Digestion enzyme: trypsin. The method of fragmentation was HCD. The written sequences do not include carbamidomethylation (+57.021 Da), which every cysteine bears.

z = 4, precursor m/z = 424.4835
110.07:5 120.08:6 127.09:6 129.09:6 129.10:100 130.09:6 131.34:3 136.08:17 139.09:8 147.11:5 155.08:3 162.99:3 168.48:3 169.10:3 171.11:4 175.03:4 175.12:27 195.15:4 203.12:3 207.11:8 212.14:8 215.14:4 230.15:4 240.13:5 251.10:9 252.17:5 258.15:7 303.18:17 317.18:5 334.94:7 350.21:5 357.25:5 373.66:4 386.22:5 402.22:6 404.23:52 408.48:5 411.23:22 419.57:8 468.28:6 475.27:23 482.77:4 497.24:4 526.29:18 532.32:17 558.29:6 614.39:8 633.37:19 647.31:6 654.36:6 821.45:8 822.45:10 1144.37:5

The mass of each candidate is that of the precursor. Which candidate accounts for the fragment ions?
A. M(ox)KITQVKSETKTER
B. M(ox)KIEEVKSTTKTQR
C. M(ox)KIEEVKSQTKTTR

Option B. Counting the matched b and y ions gives 1 for A, 11 for B and 7 for C.

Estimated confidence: 98%
Ion assignments: 175.12 = y1 | 303.18 = y2 | 404.23 = y3 | 532.32 = y4 | 633.37 = y5 | 317.18 = y5²⁺ | 821.45 = y7 | 411.23 = y7²⁺ | 475.27 = y8²⁺ | 350.21 = y9³⁺ | 647.31 = b5 | 386.22 = y3-H2O | 402.22 = y7-H2O²⁺ | 212.14 = b2-CH4SO | 408.48 = parent-CH4SO⁴⁺